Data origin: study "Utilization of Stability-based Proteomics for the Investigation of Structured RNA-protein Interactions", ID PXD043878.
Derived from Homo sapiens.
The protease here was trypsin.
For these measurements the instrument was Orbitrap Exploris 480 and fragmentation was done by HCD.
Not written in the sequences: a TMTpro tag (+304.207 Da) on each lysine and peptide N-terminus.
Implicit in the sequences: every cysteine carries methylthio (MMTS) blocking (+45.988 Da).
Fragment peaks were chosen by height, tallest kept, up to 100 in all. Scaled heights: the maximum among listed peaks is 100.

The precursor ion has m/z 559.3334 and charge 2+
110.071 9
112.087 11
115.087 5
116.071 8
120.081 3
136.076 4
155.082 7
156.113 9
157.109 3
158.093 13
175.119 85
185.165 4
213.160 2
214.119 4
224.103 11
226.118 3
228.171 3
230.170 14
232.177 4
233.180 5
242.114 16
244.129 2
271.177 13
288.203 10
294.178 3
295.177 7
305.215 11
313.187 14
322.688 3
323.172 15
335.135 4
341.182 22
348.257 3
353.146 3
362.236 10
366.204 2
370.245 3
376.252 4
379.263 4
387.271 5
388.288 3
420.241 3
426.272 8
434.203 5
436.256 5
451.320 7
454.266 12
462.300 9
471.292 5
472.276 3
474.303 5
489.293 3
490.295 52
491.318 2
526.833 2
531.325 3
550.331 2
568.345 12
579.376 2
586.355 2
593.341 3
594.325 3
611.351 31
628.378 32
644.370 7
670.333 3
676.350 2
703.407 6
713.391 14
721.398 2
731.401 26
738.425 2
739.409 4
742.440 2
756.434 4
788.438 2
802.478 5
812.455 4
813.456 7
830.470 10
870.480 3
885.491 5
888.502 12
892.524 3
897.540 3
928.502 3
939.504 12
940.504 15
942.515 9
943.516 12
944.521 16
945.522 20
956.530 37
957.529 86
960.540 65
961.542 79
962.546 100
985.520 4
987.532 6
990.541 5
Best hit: GQPGSVLR, 99%
PTMs: only the fixed ones; Elemental formula: C42[13C]7H85N13[15N]2O14; Mass error: -4.8 ppm; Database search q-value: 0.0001; Protein match: Ribonuclease inhibitor (RNH1, P13489); Species: Homo sapiens; Termini: one end was not made by the enzyme
Annotated peaks:
* 112.087 = R-NH3 immonium
* 157.109 = y1-H2O
* 158.093 = y1-NH3
* 175.119 = y1
* 224.103 = internal PGS-H2O
* 226.118 = internal GSV-H2O
* 242.114 = internal PGS
* 244.129 = internal GSV
* 271.177 = y2-NH3
* 288.203 = y2
* 305.215 = whole tag
* 341.182 = internal PGSV
* 362.236 = b1
* 370.245 = y3-NH3
* 387.271 = y3
* 454.266 = internal PGSVL
* 462.300 = a2
* 474.303 = y4
* 490.295 = b2
* 531.325 = y5
* 550.331 = precursor-H2O²⁺
* 611.351 = y6-NH3
* 628.378 = y6
* 644.370 = b4
* 703.407 = a5
* 713.391 = b5-H2O
* 731.401 = b5
* 738.425 = y7-H2O
* 739.409 = y7-NH3
* 756.434 = y7
* 802.478 = a6
* 812.455 = b6-H2O
* 830.470 = b6